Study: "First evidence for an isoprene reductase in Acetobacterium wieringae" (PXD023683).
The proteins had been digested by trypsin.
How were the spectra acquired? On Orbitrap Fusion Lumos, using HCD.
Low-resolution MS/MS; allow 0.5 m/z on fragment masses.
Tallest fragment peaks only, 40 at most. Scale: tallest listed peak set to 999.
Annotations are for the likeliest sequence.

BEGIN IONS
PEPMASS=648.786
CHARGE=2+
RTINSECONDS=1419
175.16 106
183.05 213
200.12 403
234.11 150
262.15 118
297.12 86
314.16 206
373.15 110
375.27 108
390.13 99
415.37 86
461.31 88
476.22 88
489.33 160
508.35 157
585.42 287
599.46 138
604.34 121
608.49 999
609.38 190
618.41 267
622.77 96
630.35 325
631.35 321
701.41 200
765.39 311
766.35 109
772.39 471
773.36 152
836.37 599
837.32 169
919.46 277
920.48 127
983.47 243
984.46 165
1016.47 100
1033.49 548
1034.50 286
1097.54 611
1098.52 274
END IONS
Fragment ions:
y(1) 175.16
y(3) 375.27
y(4) 489.33
y(5) 618.41
y(6) 765.39
y(7) 836.37
y(8) 983.47
y(9) 1097.54
b(2) 200.12
b(3) 314.16
b(4) 461.31
y(10)-H2O^2 604.34
b(2)-NH3 183.05
b(3)-NH3 297.12
y(6) 13C 766.35
y(7) 13C 837.32
y(8) 13C 984.46
y(9) 13C 1098.52
Proposed peptide: AQNFAM[+15.9949]ENAER 99%
Mods: oxidation on M6; Calculated mass: 1295.5564 Da; Order not shown by the fragments: A1-Q2, A9-E10